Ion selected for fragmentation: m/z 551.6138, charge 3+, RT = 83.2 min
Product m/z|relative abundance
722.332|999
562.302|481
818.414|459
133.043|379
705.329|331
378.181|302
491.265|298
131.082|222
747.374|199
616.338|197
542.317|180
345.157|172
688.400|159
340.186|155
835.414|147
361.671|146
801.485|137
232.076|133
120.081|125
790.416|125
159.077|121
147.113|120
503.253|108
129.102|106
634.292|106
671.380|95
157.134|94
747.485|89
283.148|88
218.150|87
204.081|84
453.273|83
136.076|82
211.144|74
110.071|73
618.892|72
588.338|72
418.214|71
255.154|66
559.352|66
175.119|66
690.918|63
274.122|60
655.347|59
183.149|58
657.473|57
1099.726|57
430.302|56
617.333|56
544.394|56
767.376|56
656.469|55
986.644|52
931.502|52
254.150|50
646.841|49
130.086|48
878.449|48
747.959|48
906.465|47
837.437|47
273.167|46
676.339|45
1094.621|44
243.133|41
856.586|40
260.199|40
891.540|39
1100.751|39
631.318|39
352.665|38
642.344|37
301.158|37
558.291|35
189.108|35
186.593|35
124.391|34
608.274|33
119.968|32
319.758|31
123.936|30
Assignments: 147.113 is y1, 218.150 is y2, 378.181 is y3, 491.265 is y4, 562.302 is y5, 722.332 is y6, 361.671 is y6 2+, 835.414 is y7, 418.214 is y7 2+, 906.465 is y8, 211.144 is b2, 453.273 is b4, 616.338 is b5, 747.374 is b6, 818.414 is b7, 931.502 is b8, 129.102 is y1-H2O, 130.086 is y1-NH3, 183.149 is a2, 588.338 is a5, 790.416 is a7, 204.081 is internal C(cam)A-CO, 232.076 is internal C(cam)A, 243.133 is internal LE, 274.122 is internal IC(cam), 340.186 is internal PLE, 345.157 is internal AIC(cam), 503.253 is internal PLEY, 634.292 is internal PLEYM, 705.329 is internal PLEYMA, 133.043 is C(cam) immonium, 136.076 is Y immonium
Peptide call: LPLEYMAIC(cam)ALC(cam)AK
ID confidence: 0.99
Alternatives: -
Calculated monoisotopic mass: 1651.8136 Da
Explained intensity: 65%
Species: Mus musculus
Measured neutral mass: 1651.820 Da
Order not fixed by the main ion series: L1-P2, L3-E4

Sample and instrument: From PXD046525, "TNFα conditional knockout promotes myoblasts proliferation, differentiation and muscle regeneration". Sample: Mus musculus. Conditions of this sample: material: primary myoblasts; genotype: floxed control (Tnf flox); time: 2 days differentiation; extract: nuclear protein fraction. Protease: trypsin. Fragment spectra were generated by HCD and measured on Orbitrap Exploris 480.